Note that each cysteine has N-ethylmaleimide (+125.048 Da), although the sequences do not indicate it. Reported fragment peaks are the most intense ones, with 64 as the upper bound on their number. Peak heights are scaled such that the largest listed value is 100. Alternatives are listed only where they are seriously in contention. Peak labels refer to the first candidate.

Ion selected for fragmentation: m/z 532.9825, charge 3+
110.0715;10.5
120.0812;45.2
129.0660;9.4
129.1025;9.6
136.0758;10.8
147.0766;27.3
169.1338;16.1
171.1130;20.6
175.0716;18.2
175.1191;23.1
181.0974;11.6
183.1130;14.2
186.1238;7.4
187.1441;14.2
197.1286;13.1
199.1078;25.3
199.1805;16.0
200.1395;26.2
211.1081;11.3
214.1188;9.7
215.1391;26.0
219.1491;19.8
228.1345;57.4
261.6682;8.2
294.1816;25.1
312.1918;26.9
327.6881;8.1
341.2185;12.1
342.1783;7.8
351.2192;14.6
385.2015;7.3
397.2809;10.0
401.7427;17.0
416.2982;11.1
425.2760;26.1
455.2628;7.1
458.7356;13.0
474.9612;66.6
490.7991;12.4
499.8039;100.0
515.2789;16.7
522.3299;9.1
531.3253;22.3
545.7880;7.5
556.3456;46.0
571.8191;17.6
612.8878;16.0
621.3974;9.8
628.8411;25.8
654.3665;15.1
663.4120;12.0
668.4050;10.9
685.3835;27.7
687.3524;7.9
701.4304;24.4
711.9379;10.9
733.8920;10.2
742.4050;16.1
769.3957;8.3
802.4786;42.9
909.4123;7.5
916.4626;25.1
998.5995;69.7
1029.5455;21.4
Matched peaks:
- 175.1191: y1 +R
- 416.2982: y3 +IK
- 531.3253: y4 +D
- 701.4304: y6 +GL
- 351.2192: y6++
- 802.4786: y7 +T
- 401.7427: y7++
- 998.5995: y9 +PV
- 499.8039: y9++
- 556.3456: y10++ +L
- 612.8878: y11++ +I
- 663.4120: y12++ +T
- 711.9379: y13++ +P
- 474.9612: y13+++
- 175.0716: b2 +SS
- 200.1395: y3-NH3++
- 490.7991: y9-H2O++
- 147.0766: a2
- 294.1816: int. PTI-H2O
- 312.1918: int. PTI
- 425.2760: int. PTIL
- 522.3299: int. PTILP
- 621.3974: int. PTILPV
Suggested sequence: SSPTILPVTGLDIKR, probability 0.99
Share of listed intensity explained: 51%; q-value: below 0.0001; Species: Drosophila melanogaster; Precursor neutral mass: 1595.926 Da
Likely co-fragmented peptide: INLNIIFDHDVKR (3+), giving b2 228.1345, b3 341.2185, b4 455.2628, y5 654.3665, y6 769.3957, y7 916.4626, y8 1029.5455

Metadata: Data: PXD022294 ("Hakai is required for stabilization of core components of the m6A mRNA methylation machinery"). The sample was sourced from Drosophila melanogaster. Recorded for this sample: strain: S2R+; material: cells; genotype: control knockdown (lacZ dsRNA). Cleavage enzyme: trypsin. Fragmentation by HCD; spectra measured on Q Exactive Plus.